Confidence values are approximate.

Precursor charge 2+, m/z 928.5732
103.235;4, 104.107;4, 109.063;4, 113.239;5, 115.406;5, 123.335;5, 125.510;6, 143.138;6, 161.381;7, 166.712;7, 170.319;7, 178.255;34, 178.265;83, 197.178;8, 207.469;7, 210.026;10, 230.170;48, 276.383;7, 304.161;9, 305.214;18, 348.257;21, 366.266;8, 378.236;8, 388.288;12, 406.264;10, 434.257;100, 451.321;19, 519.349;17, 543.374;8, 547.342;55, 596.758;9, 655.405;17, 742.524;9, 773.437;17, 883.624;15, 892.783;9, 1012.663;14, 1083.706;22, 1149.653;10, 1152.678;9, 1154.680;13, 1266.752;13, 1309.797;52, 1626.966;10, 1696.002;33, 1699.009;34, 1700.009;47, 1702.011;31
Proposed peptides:
#1 (tmtpro)-ELPEAEK(tmtpro)K(tmtpro) (99%)
Mods: a TMTpro tag on the N-terminus, a TMTpro tag on K7 and a TMTpro tag on K8 | Monoisotopic mass: 1855.1236 Da | Precursor mass error: +4.4 ppm | Intensity explained: 39% | Species: Mus musculus | Observed mass: 1855.132 Da | Residues whose order the peaks leave open: P3-E4
Peak labels:
305.214: intact tag
406.264: a1
434.257: b1
451.321: y1
519.349: a2
547.342: b2
655.405: y6 2+
773.437: b4
883.624: y2
1012.663: y3
1083.706: y4
1309.797: y6

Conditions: The specimen is from Mus musculus. Sample details: material: heart. The digesting enzyme was trypsin. Which instrument and fragmentation? Orbitrap Fusion Lumos and HCD.